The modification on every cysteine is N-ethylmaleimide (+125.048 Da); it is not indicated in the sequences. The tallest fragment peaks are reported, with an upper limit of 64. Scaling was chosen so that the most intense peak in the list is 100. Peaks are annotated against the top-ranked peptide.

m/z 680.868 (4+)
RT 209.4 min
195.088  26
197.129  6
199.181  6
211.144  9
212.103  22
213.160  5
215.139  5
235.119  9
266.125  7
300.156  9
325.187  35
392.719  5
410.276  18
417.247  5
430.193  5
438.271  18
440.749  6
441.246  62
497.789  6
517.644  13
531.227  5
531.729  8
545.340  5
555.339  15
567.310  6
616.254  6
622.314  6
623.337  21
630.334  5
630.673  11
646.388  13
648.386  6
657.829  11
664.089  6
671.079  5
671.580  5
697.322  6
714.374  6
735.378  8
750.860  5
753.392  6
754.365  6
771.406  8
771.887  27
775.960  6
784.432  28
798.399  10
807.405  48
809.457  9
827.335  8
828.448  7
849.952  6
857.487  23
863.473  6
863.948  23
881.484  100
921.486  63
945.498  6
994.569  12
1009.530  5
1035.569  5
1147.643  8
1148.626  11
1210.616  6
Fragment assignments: internal TL-H2O = 197.129 | internal LP = 211.144 | internal TL = 215.139 | internal IDA = 300.156 | y(7)²⁺ = 392.719 | b(4) = 430.193 | y(8)²⁺ = 441.246 | y(9)²⁺ = 497.789 | b(6) = 616.254 | b(12)²⁺ = 622.314 | b(13)²⁺ = 657.829 | b(14)²⁺ = 714.374 | b(15)²⁺ = 771.887 | y(7) = 784.432 | b(16)-H2O²⁺ = 798.399 | b(16)²⁺ = 807.405 | y(8)-H2O = 863.473 | b(17)²⁺ = 863.948 | y(8) = 881.484 | y(9) = 994.569
Proposed peptide: KEGN(+0.98)ADGKTLIDALDAILPPARPTDK
Confidence: probable
Runners-up: nothing close
Calculated mass: 2719.4392 Da; Bonds covered: 10 of 25; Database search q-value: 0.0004; From protein: Elongation factor 1-alpha 1 (eEF1alpha1, P08736); Location: 219-244; Neutral mass: 2719.443 Da; Stretches of unproven order: K1-N4, A5-D6, G7-D12, P20-K26

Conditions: The sample derives from Drosophila melanogaster. Sample conditions: strain: S2R+; material: cells; genotype: control knockdown (lacZ dsRNA). The enzyme used for digestion was trypsin. Fragmentation by HCD; spectra measured on Q Exactive Plus.